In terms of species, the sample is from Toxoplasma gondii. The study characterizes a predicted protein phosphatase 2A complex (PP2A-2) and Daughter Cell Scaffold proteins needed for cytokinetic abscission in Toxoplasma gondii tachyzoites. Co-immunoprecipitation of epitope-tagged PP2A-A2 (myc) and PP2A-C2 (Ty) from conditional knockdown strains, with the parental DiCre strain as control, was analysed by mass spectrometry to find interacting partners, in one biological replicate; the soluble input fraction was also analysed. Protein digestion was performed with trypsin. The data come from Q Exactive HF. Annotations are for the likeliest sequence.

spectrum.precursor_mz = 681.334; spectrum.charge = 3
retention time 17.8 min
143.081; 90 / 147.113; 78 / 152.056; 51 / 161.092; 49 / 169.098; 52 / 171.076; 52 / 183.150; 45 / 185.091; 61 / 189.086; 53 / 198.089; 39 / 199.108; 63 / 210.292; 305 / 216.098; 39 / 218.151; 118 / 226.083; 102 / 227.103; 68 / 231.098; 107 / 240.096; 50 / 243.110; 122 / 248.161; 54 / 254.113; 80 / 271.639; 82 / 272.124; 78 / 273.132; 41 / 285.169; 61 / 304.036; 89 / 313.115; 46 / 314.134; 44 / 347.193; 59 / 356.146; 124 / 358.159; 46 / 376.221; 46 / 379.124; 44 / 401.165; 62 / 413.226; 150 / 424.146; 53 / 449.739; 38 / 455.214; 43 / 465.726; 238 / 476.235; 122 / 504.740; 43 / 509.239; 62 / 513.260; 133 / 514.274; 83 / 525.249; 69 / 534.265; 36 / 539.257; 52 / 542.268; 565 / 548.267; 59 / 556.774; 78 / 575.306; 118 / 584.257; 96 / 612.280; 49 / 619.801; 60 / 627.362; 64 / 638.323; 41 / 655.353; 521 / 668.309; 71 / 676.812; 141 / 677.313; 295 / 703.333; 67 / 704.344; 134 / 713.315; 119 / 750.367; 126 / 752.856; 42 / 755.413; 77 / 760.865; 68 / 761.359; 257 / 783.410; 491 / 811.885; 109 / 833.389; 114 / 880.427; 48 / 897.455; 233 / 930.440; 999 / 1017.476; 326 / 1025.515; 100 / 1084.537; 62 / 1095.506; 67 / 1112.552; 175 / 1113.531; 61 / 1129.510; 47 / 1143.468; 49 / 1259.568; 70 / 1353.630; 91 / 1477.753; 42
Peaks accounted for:
m/z 147.113: y1
m/z 218.151: y2
m/z 347.193: y3
m/z 476.235: y4
m/z 575.306: y5
m/z 704.344: y6
m/z 833.389: y7
m/z 930.440: y8
m/z 465.726: y8^2
m/z 1017.476: y9
m/z 509.239: y9^2
m/z 1259.568: y11
m/z 285.169: b2
m/z 413.226: b3
m/z 542.268: b4
m/z 271.639: b4^2
m/z 655.353: b5
m/z 783.410: b6
m/z 897.455: b7
m/z 1025.515: b8
m/z 513.260: b8^2
m/z 1112.552: b9
m/z 556.774: b9^2
m/z 525.249: b4-17
m/z 638.323: b5-17
m/z 880.427: b7-17
m/z 504.740: b8-17^2
m/z 1095.506: b9-17
m/z 548.267: b9-17^2
m/z 514.274: a4
m/z 627.362: a5
m/z 755.413: a6
m/z 185.091: internal SP
m/z 198.089: internal QS-18
m/z 199.108: internal PE-28
m/z 216.098: internal QS
m/z 227.103: internal PE
m/z 243.110: internal QN
m/z 314.134: internal SPE
m/z 356.146: internal PEE
m/z 358.159: internal EEV
m/z 455.214: internal PEEV
m/z 584.257: internal PEEVE
Peptide: RQQELQNQSPEEVEEAK (confident)
Molecular formula: C83H136N26O34; Calculated mass: 2040.9712 Da; Explained intensity: 65%; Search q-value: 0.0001; Source protein: Microneme protein MIC10 (MIC10, A0A125YLT9); Residues: 73-89; Protein's organism: Toxoplasma gondii; Residues the ladder does not order: R1-Q2